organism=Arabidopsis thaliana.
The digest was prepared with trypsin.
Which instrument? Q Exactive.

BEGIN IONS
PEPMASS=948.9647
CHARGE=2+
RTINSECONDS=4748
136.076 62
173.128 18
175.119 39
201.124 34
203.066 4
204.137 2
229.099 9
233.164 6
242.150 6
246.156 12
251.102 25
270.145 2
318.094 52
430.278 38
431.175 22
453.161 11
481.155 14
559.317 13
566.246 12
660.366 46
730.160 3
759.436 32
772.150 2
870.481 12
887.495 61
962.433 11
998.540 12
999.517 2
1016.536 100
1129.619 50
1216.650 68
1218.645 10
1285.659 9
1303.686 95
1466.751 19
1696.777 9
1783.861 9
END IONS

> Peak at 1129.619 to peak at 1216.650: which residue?
Observed 87.031, residue mass 87.032, matched to serine (S).

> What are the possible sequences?
ISDDYSSLEQVTEALAR (prob. 99%)

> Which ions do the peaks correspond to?
136.076 = imm. Y | 173.128 = a2 | 175.119 = y1 | 201.124 = b2 | 203.066 = internal SD | 246.156 = y2 | 251.102 = internal YS | 318.094 = internal SDD | 430.278 = y4 | 431.175 = b4 | 453.161 = internal DYSS | 481.155 = internal SDDY | 559.317 = y5 | 660.366 = y6 | 759.436 = y7 | 887.495 = y8 | 999.517 = y9-NH3 | 1016.536 = y9 | 1129.619 = y10 | 1216.650 = y11 | 1303.686 = y12 | 1466.751 = y13

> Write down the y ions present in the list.
y1, y2, y4, y5, y6, y7, y8, y9, y10, y11, y12 and y13.

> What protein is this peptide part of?
E3 ubiquitin-protein ligase RGLG2 (RGLG2, Q9LY87), residues 99 to 115 (not unique: other genes encoding it, 2).

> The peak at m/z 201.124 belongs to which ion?
m/z: 201.124 | Ion: b2 | Description: the first 2 residues (IS), charge 1+